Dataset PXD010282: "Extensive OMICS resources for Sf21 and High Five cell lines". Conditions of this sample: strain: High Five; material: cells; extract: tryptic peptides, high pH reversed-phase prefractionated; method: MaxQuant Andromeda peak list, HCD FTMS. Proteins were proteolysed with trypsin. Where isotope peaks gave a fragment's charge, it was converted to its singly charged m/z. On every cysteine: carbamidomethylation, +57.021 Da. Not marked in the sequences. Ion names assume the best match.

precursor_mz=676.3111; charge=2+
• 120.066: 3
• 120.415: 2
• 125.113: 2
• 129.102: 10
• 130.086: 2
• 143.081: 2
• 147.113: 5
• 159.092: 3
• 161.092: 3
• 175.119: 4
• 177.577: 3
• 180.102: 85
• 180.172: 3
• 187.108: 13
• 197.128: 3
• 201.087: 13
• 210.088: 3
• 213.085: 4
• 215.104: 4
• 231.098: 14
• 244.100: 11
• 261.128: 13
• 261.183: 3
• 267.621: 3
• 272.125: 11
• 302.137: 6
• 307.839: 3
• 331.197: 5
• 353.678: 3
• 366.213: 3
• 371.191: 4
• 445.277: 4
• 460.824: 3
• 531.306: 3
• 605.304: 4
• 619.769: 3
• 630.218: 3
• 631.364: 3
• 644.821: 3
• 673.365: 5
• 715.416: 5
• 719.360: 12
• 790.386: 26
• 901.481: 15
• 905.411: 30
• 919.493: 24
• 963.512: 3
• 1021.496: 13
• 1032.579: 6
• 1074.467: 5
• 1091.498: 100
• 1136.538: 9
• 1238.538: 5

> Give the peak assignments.
y1-H2O 129.102; y1-NH3 130.086; y1 147.113; imm W 159.092; b2-CH4SO 197.128; b2 261.128; y4 445.277; y5 605.304; y10(2+) 619.769; y6 719.360; y7 790.386; y8 905.411; y9-NH3 1074.467; y9 1091.498; y10 1238.538

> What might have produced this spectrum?
IM[Oxidation]WDANCNALK
Chance of being right: 0.99
Close rivals: none found